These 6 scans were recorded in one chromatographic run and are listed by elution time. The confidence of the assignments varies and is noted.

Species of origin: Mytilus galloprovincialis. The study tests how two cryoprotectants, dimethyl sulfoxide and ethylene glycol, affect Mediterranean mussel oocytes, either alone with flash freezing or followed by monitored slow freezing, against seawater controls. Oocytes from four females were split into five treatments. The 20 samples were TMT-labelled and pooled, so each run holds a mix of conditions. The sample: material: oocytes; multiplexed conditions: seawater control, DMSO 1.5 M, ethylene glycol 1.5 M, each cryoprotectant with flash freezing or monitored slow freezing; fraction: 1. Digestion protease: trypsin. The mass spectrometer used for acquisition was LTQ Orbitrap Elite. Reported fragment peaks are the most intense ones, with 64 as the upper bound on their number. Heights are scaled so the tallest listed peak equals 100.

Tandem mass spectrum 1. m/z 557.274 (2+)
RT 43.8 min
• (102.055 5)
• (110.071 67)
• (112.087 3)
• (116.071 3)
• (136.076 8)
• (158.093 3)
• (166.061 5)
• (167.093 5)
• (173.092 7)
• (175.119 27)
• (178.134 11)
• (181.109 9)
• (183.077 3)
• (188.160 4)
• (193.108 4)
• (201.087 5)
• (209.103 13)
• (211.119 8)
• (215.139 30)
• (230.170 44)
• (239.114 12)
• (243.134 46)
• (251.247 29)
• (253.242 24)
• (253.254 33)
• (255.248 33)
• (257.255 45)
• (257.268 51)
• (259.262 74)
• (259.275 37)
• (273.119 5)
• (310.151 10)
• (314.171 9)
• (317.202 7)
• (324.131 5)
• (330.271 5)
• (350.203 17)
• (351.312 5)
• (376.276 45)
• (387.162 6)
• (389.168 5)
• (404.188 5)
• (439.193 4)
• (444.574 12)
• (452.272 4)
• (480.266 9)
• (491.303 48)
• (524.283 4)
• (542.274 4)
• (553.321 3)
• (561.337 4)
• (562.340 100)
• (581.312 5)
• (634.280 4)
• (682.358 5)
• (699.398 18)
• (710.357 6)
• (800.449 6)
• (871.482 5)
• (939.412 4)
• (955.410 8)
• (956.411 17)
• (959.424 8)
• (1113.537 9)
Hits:
#1 (tmt)-SYTENDR - leaning, 65%
#2 something unlisted - doubtful, 35%
Neutral mass: 1112.533 Da
What each peak is: 230.170 intact tag | 175.119 y1 | 480.266 b2 | 1113.537 precursor | 136.076 Y immonium | 317.202 b1 | 387.162 y3-NH3 | 710.357 b4 | 102.055 E immonium | 581.312 b3 | 404.188 y3 | 682.358 a4 | 273.119 y2-NH3 | 452.272 a2 | 634.280 y5 | 112.087 R-NH3 immonium | 158.093 y1-NH3 | 553.321 a3

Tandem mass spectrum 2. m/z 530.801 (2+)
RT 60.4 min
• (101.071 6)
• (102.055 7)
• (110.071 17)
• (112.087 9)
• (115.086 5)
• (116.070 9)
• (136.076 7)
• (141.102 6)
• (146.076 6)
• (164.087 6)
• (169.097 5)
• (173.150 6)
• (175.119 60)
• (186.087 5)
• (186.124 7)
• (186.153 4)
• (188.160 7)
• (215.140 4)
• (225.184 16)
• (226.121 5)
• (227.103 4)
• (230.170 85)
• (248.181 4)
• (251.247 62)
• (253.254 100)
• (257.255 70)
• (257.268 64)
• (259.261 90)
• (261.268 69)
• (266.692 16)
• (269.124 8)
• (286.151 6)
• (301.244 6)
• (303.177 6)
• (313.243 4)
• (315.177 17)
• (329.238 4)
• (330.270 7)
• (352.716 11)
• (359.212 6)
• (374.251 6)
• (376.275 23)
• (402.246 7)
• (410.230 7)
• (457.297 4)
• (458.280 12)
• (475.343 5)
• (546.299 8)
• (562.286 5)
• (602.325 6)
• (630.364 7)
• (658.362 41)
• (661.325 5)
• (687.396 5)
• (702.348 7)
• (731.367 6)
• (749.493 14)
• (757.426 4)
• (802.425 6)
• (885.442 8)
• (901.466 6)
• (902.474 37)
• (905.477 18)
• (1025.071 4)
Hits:
#1 (tmt)-VEAEVQR at M+1 - leaning, 65%
#2 something unlisted - doubtful, 35%
Neutral mass: 1059.587 Da (M+1 peak)
What each peak is: 230.170 intact tag | 175.119 y1 | 658.362 b4 | 458.280 b2 | 112.087 R-NH3 immonium | 402.246 y3 | 102.055 E immonium | 630.364 a4 | 286.151 y2-NH3 | 602.325 y5 | 301.244 a1 | 303.177 y2 | 101.071 Q immonium | 731.367 y6 | 757.426 b5 | 329.238 b1

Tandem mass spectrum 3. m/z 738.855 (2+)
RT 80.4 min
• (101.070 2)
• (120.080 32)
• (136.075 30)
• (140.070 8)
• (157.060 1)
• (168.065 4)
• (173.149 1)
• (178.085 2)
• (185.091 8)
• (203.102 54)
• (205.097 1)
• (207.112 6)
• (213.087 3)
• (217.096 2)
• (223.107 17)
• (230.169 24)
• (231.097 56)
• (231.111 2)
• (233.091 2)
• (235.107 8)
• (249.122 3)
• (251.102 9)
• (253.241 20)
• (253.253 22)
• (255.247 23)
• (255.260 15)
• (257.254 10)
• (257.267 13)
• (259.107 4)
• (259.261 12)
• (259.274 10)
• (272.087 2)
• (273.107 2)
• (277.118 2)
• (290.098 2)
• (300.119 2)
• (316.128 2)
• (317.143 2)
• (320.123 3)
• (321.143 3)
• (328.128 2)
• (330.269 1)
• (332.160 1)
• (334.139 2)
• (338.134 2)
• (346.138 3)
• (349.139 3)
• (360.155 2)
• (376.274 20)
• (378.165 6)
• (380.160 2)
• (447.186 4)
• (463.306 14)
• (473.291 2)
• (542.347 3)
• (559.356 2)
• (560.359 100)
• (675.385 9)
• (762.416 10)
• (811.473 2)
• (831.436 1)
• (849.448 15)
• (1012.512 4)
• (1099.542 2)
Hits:
#1 TEFSYSSDPSK(tmt) - confident, 99%
Backbone bonds with an ion: 9 of 10
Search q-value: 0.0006
Source protein: VWFD domain-containing protein (MGAL_10B075027, A0A8B6DL53)
Organism: Mytilus galloprovincialis
Neutral mass: 1475.695 Da
Residues the ladder does not order: T1-E2
What each peak is: 560.359 y3 | 231.097 b2 | 203.102 a2 | 120.080 F immonium | 136.075 Y immonium | 230.169 intact tag | 376.274 y1 | 223.107 internal-SY-CO | 849.448 y6 | 463.306 y2 | 762.416 y5 | 675.385 y4 | 251.102 internal-SY | 235.107 internal-FS | 185.091 internal-PS | 207.112 internal-FS-CO | 378.165 b3 | 447.186 b4-H2O | 259.107 internal-EF-H2O | 1012.512 y7 | 213.087 b2-H2O | 249.122 internal-EF-CO | 542.347 y3-H2O | 320.123 internal-SYS-H2O | 1099.542 y8 | 217.096 internal-FS-H2O | 360.155 b3-H2O | 338.134 internal-SYS | 233.091 internal-SY-H2O | 277.118 internal-EF | 300.119 internal-SDP | 272.087 internal-SSD-H2O | 290.098 internal-SSD | 831.436 y6-H2O

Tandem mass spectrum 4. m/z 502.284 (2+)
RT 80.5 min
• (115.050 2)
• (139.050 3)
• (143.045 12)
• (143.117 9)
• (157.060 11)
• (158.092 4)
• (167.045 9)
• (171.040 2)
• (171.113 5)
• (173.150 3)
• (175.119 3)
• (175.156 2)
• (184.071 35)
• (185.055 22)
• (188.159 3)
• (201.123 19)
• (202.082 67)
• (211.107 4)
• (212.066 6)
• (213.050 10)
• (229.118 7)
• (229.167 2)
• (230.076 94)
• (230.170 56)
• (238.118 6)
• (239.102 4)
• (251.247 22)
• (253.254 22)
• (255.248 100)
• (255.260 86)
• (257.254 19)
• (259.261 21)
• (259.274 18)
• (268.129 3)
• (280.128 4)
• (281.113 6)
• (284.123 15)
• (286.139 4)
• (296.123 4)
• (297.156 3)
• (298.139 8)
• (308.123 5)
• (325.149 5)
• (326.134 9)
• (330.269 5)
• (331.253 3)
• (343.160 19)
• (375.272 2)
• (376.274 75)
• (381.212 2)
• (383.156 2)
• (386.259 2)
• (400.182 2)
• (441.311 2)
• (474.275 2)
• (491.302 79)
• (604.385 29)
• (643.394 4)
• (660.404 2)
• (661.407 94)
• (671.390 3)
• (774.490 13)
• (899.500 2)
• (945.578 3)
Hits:
#1 NDLGLDK(tmt) - confident, 99%
Backbone bonds with an ion: 5 of 6
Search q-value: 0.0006
Source protein: Uncharacterized protein (MGAL_10B055462, A0A8B6GZE3)
Organism: Mytilus galloprovincialis
Neutral mass: 1002.553 Da
Residues the ladder does not order: N1-D2
What each peak is: 661.407 y4 | 230.076 b2 | 491.302 y2 | 376.274 y1 | 202.082 a2 | 230.170 intact tag | 604.385 y3 | 343.160 b3 | 201.123 internal-DL-CO | 774.490 y5 | 213.050 b2-NH3 | 326.134 b3-NH3 | 143.117 internal-LG-CO | 229.118 internal-DL | 212.066 b2-H2O | 325.149 b3-H2O | 171.113 internal-LG | 286.139 internal-DLG | 643.394 y4-H2O | 474.275 y2-NH3 | 400.182 b4 | 383.156 b4-NH3

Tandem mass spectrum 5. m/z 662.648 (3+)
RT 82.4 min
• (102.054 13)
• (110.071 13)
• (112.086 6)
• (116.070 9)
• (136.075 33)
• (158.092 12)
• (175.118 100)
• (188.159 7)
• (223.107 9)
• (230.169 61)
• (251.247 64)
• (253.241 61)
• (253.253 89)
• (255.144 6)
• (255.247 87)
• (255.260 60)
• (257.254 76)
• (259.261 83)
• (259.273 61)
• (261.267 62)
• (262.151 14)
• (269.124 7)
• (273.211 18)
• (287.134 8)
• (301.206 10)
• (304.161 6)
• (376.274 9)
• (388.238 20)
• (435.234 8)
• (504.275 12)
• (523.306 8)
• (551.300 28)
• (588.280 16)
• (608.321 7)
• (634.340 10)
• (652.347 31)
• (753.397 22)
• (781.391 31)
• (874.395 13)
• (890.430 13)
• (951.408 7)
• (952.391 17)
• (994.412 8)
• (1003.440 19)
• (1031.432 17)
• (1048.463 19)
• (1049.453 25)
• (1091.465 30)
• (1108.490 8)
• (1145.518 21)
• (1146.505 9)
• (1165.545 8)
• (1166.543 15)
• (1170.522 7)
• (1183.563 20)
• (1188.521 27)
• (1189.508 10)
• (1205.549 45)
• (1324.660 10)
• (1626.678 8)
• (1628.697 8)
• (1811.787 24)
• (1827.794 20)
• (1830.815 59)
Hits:
#1 (tmt)-ASYTEPPGGQNESLER with a sodium ion in place of a proton (+21.982 Da); the site is not settled - fairly confident, 90%
Source protein: Epidermal growth factor receptor kinase substrate 8 (MGAL_10B049922, A0A8B6GM96)
Organism: Mytilus galloprovincialis
Neutral mass: 1984.922 Da
What each peak is: 175.118 y1 | 230.169 intact tag | 1205.549 y11 | 136.075 Y immonium | 652.347 b4 | 781.391 b5 | 1091.465 y10-NH3 | 551.300 b3 | 1188.521 y11-NH3 | 753.397 a5 | 388.238 b2 | 273.211 a1 | 102.054 E immonium | 158.092 y1-NH3 | 504.275 y4 | 301.206 b1 | 634.340 b4-H2O | 523.306 a3 | 994.412 y9-NH3 | 1108.490 y10 | 287.134 y2-NH3 | 304.161 y2 | 112.086 R-NH3 immonium

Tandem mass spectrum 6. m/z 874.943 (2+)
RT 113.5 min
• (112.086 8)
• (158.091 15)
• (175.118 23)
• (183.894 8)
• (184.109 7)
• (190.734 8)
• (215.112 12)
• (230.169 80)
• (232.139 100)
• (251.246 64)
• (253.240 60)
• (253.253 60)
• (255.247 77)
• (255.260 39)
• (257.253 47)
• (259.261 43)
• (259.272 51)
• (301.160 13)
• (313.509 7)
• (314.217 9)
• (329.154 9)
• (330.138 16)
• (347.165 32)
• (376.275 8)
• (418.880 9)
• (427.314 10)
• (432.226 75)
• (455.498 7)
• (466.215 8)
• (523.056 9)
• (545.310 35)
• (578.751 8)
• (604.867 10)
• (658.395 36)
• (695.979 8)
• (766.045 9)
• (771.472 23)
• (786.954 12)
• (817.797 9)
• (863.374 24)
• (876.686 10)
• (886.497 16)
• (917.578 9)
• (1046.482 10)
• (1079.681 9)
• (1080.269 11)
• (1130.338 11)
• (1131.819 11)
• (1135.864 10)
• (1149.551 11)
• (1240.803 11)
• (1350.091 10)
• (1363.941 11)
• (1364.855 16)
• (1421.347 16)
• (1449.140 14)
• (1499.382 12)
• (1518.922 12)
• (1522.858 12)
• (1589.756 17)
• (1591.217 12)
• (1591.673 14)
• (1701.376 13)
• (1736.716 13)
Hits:
#1 (tmt)-SDLLIDTGETQN(deam)GR - fairly confident, 90%
Backbone bonds with an ion: 8 of 13
Source protein: Uncharacterized protein (MGAL_10B041942, A0A8B6ED70)
Organism: Mytilus galloprovincialis
Neutral mass: 1747.871 Da
Residues the ladder does not order: S1-D2, T7-Q11
What each peak is: 232.139 y2 | 230.169 intact tag | 432.226 b2 | 658.395 b4 | 545.310 b3 | 347.165 y3 | 863.374 y8 | 175.118 y1 | 771.472 b5 | 330.138 y3-NH3 | 886.497 b6 | 158.091 y1-NH3 | 215.112 y2-NH3 | 329.154 y3-H2O | 112.086 R-NH3 immonium